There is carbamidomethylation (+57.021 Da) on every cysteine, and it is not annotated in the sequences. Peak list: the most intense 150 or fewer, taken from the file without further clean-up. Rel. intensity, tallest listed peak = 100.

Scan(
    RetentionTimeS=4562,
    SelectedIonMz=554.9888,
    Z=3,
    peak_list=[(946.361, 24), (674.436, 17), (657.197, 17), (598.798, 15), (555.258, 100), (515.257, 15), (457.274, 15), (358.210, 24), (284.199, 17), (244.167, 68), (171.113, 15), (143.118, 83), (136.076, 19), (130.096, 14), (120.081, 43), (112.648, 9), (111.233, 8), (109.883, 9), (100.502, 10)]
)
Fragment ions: y2 = 244.167; y3 = 358.210; y4 = 457.274; b2 = 171.113; b3 = 284.199; a2 = 143.118; immonium F = 120.081; immonium Y = 136.076
Ranking: {"GILFYDITGILVNPK": "90%"}
PTMs: none | Theoretical neutral mass: 1661.9392 Da | Error: +3.2 ppm | Explained intensity: 54% | Protein: Adenine phosphoribosyltransferase (apt, S6A8R2) | Measured neutral mass: 1661.945 Da | Order not fixed by the main ion series: G1-I2, F4-L11, P14-K15

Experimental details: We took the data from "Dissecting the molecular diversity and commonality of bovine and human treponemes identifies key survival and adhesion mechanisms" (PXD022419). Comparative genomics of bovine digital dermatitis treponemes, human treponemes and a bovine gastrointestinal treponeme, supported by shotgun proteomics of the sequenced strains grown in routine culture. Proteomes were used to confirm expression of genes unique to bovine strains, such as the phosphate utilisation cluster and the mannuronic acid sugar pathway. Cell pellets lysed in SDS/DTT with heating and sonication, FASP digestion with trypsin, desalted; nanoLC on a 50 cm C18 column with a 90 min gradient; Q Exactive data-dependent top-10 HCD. Sample details: organism: Treponema pedis; material: cell pellet. enzyme=trypsin. Source instrument: Q Exactive.